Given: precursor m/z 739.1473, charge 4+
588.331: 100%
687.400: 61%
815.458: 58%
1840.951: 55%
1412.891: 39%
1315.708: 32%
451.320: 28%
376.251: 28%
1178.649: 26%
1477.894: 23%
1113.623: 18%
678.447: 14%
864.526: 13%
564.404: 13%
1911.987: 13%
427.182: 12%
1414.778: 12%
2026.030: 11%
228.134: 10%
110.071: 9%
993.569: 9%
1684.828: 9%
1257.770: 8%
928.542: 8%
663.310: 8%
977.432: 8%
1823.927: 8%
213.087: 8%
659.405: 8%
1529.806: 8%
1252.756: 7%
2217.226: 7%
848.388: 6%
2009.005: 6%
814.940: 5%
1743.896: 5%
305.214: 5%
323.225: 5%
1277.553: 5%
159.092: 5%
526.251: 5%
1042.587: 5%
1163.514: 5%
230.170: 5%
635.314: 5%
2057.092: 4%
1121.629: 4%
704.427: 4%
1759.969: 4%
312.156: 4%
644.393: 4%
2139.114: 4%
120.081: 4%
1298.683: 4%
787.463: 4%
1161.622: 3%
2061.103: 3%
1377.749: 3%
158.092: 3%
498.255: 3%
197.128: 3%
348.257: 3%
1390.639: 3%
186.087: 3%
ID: [+304.2071]-APDVQLNAPDVDVHGQEWNLK[+304.2071], 99%
Formula: C119[13C]14H207N31[15N]4O40
Theoretical neutral mass: 2952.5591 Da
Intensity explained: 79%
Bond coverage: 19 of 20
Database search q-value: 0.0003
Protein match: AHNAK nucleoprotein (Ahnak, A0ABK0LFP9)
Measured neutral mass: 2952.560 Da
Fragment matches: 588.331 is b3, 687.400 is b4, 815.458 is b5, 1840.951 is y13, 1315.708 is y8, 451.320 is y1, 376.251 is b1, 1178.649 is y7, 1113.623 is b8, 678.447 is y3, 864.526 is y4, 564.404 is y2, 1911.987 is y14, 427.182 is int. PDVD, 1414.778 is y9, 2026.030 is y15, 228.134 is int. VQ, 110.071 is imm. H, 993.569 is y5, 928.542 is b6, 663.310 is int. PDVDVH, 1823.927 is y13-17, 213.087 is int. PD, 659.405 is a4, 1529.806 is y10, 2009.005 is y15-17, 814.940 is y11^2, 1743.896 is y12, 305.214 is tag ion, 159.092 is imm. W, 526.251 is int. PDVDV, 1042.587 is b7, 1121.629 is y6, 312.156 is int. PDV, 2139.114 is y16, 1298.683 is y8-17, 787.463 is a5, 1161.622 is y7-17, 158.092 is int. NA-28, 348.257 is a1, 186.087 is int. NA

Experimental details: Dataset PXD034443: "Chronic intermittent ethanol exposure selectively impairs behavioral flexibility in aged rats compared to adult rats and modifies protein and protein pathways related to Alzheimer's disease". Sampled organism(s): Rattus norvegicus. Sample conditions: material: hippocampus; time: young adult (8 weeks old at start); tmt mix: ethanol gavage and water gavage rats; fraction: 20. Protein digestion was performed with trypsin. Tandem mass spectra were obtained on Q Exactive HF.